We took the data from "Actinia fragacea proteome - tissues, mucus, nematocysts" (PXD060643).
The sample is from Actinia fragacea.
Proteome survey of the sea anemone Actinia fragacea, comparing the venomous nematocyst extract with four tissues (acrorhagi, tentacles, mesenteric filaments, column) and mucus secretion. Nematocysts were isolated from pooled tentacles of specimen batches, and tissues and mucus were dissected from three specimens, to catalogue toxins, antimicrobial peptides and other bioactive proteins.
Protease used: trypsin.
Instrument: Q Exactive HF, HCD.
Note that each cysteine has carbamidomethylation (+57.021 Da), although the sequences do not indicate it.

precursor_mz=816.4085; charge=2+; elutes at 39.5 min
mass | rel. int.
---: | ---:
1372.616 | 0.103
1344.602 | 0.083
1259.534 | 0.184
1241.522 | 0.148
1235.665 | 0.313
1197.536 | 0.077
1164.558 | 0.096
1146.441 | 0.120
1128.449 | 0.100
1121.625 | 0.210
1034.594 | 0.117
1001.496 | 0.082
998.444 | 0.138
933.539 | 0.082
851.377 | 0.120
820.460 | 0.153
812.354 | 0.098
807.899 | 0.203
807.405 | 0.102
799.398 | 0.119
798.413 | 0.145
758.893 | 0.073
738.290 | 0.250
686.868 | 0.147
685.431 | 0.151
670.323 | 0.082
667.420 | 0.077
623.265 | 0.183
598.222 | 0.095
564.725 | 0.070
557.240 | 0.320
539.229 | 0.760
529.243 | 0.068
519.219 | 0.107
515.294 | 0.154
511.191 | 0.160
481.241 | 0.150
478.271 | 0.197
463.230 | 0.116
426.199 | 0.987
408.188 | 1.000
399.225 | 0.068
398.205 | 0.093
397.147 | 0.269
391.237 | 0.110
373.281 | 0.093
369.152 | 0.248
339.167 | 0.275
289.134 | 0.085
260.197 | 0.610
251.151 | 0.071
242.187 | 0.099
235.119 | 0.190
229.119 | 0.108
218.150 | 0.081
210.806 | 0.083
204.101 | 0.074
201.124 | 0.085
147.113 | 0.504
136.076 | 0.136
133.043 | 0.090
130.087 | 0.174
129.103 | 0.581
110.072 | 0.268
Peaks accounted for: y1 (147.113), y2 (260.197), y3 (373.281), y7 (820.460), y8 (933.539), y9 (1034.594), y10 (1121.625), y11 (1235.665), y12(2+) (686.868), y14(2+) (758.893), b4 (397.147), b5 (511.191), b6 (598.222), b8 (812.354), b11 (1146.441), b12 (1259.534), b13 (1372.616), y1-H2O (129.103), y1-NH3 (130.087), y2-H2O (242.187), b11-H2O(2+) (564.725), b12-H2O (1241.522), a4 (369.152), p-H2O(2+) (807.405), p-NH3(2+) (807.899), imm(H) (110.072), imm(C(cam)) (133.043)
Best hit: DSGHNSTLSCSLILK (firm, 99%)
Mods: only the fixed ones; Chemical formula: C67H114N20O25S; Mass error: +2.4 ppm; Bond coverage: 11 of 14; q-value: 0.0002; Protein match: Extended synaptotagmin-2-A-like isoform X1 (LOC116301742, A0A6P8IIN0); Position in protein: 567-581; Observed mass: 1630.802 Da; Order taken from the database: S2-G3, S9-S11